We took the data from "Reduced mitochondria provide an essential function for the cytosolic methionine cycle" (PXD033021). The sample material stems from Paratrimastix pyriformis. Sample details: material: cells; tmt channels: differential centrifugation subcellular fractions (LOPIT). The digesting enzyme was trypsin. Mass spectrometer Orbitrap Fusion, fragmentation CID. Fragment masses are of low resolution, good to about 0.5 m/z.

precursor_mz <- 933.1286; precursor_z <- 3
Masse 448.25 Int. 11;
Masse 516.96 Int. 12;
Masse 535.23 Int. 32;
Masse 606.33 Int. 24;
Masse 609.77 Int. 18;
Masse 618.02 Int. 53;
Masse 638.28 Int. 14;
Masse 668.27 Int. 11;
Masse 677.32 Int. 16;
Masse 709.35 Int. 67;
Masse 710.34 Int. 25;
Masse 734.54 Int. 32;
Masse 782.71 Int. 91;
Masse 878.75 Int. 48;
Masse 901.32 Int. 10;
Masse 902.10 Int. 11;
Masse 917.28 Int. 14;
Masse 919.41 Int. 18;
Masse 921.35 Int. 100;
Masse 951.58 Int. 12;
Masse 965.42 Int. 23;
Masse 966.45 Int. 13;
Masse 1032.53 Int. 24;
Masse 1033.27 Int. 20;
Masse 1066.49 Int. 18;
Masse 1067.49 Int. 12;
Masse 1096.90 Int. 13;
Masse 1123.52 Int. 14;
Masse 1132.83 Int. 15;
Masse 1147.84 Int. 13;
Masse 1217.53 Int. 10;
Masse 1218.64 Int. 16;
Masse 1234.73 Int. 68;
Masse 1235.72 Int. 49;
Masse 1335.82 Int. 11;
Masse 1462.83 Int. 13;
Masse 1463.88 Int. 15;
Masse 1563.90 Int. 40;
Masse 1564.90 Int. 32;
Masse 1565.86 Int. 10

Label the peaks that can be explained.
448.25 = y4, 535.23 = y5, 606.33 = y6, 677.32 = y7, 734.54 = y8, 965.42 = y11, 1066.49 = y12, 1234.73 = y14, 618.02 = y14++, 668.27 = y15++, 638.28 = b4, 709.35 = b5, 919.41 = b7, 516.96 = b8++, 1218.64 = b10, 1462.83 = b12, 1563.90 = b13, 782.71 = b13++, 917.28 = b16++, 1096.90 = b21++, 951.58 = b17-H2O++, 609.77 = b10++ or y14-NH3++, 1032.53 = b8 or b19++, 1123.52 = b22-H2O++ or b22-NH3++, 710.34 = b5 M+1, 966.45 = y11 M+1, 1067.49 = y12 M+1, 1235.72 = y14 M+1, 1564.90 = b13 M+1

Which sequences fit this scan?
* [TMT6plex]-GSTYAPLLDADETPATSGSGAASTTAR, probability 99%

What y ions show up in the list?
y4, y5, y6, y7, y8, y11, y12, y14 and y15.